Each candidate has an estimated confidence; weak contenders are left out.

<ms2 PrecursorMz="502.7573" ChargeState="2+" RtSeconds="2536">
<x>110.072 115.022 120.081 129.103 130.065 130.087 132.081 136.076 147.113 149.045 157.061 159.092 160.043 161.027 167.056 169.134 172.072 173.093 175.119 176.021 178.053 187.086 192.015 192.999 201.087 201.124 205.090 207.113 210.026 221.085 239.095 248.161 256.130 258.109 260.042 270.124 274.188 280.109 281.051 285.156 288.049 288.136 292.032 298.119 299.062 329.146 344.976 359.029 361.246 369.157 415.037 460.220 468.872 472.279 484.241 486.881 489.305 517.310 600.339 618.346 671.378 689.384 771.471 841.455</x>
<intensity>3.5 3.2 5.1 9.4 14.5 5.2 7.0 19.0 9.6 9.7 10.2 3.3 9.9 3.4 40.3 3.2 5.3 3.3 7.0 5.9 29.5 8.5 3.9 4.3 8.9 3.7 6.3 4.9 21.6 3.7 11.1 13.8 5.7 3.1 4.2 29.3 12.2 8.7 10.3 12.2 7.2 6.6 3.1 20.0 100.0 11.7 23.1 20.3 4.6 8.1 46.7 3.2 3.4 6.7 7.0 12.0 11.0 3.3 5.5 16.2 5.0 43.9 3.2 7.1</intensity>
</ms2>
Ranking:
  EWAEQLTK (firm)
Modified residues: none
Calculated monoisotopic mass: 1003.4975 Da
Mass error: +2.6 ppm
Share of listed intensity explained: 24%
Bond coverage: 6 of 7
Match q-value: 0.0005
Source protein: SURP and G-patch domain-containing protein 1 (SUGP1, Q8IWZ8)
Position in protein: 510-517
Stretches of unproven order: E1-W2
Assigned peaks:
| m/z | ion |
|---|---|
| 129.103 | y1-H2O |
| 130.087 | y1-NH3 |
| 147.113 | y1 |
| 159.092 | imm(W) |
| 248.161 | y2 |
| 288.136 | a2 |
| 298.119 | b2-H2O |
| 329.146 | int. AEQ |
| 361.246 | y3 |
| 369.157 | b3-H2O |
| 472.279 | y4-NH3 |
| 489.305 | y4 |
| 600.339 | y5-H2O |
| 618.346 | y5 |
| 671.378 | y6-H2O |
| 689.384 | y6 |

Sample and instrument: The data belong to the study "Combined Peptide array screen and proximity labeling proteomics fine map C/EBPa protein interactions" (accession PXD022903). Sample source (organism): Homo sapiens. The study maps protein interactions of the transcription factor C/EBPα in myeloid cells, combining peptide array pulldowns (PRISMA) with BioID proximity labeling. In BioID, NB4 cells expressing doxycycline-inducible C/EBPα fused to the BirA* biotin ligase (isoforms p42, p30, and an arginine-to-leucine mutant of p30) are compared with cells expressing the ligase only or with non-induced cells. Sample details: strain: NB4; material: cells; extract: neutravidin pulldown of biotinylated proteins; method: BioID, label-free DDA, Q Exactive HF-X. Digested with trypsin. Fragmentation was done with HCD.